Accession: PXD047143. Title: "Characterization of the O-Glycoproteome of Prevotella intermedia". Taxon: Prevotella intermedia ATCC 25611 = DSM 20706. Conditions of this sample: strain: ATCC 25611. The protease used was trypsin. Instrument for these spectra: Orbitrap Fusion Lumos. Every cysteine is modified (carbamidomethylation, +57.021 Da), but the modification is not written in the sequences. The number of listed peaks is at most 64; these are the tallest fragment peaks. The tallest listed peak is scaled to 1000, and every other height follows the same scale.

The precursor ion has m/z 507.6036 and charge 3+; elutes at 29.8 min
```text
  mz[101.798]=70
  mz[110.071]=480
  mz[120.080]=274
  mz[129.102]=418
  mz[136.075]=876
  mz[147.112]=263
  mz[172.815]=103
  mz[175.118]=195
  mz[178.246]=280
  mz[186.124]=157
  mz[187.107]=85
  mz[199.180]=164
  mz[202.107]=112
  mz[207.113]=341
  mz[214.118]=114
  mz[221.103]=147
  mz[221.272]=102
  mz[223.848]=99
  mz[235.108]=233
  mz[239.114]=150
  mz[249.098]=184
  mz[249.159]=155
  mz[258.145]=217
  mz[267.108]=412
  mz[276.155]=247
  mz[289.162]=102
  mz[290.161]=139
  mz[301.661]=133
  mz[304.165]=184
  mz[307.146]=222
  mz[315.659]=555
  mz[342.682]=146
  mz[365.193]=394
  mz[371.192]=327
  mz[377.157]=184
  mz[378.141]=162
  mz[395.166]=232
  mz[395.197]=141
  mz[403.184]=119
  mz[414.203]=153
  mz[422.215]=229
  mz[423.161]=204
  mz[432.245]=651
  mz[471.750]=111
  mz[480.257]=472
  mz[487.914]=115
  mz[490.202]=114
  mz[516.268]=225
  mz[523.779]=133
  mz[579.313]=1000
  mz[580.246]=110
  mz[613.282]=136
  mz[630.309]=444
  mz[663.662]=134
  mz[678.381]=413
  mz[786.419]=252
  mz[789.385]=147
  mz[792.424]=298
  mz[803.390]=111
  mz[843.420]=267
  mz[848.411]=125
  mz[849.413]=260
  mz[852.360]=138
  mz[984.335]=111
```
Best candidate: GAHHLNVNVFGVEK
Assignment confidence: 99%
Formula: C68H105N21O19
Calculated mass: 1519.7896 Da
Precursor mass error: -0.4 ppm
Bonds covered: 9 of 13
Neutral mass: 1519.789 Da
Annotated peaks: 110.07 [immonium H], 120.08 [immonium F], 129.10 [y1-H2O], 147.11 [y1], 186.12 [int(NV-CO)], 214.12 [int(NV)], 258.15 [y2-H2O], 276.16 [y2], 290.16 [y5 2+], 304.17 [int(VFG)], 307.15 [b6-NH3 2+], 315.66 [b6 2+], 365.19 [b7 2+], 403.18 [b4], 422.22 [b8 2+], 432.25 [y4], 471.75 [b9 2+], 516.27 [b5], 579.31 [y5], 613.28 [b6-NH3], 630.31 [b6], 678.38 [y6], 792.42 [y7], 843.42 [b8]